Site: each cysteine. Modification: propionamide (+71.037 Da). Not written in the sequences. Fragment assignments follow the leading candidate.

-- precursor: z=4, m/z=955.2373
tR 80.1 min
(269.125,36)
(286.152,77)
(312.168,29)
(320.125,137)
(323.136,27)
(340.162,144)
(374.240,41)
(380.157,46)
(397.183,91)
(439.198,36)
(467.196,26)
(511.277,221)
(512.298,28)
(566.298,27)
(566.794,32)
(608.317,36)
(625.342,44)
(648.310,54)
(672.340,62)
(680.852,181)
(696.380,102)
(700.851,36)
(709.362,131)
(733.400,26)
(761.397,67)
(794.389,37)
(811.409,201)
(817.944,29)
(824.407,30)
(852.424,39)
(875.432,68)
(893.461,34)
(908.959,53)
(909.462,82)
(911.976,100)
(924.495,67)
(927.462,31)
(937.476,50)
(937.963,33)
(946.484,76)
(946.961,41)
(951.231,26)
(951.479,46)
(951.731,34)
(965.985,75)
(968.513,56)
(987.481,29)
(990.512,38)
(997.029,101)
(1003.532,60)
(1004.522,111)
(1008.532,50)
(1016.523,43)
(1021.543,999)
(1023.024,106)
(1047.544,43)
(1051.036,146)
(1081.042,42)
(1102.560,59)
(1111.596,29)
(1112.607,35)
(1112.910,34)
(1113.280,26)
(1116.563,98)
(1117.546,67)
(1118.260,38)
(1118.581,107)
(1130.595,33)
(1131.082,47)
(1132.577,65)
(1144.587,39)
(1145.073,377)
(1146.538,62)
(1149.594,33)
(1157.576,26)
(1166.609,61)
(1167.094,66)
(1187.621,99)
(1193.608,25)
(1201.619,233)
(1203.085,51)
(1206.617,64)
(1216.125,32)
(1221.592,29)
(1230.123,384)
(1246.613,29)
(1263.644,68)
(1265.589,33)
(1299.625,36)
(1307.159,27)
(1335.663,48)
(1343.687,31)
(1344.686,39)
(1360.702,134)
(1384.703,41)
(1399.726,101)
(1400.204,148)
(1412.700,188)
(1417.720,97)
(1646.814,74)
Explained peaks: no ion series assigned
Sequence: unassigned

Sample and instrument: The sample was prepared from Homo sapiens. Sample details: material: anti-Flag immunoprecipitate from whole-cell lysate; extract: Flag affinity pull-down, SDS-PAGE gel bands. The proteins had been digested by trypsin. Fragment spectra were generated by HCD and measured on Q Exactive HF.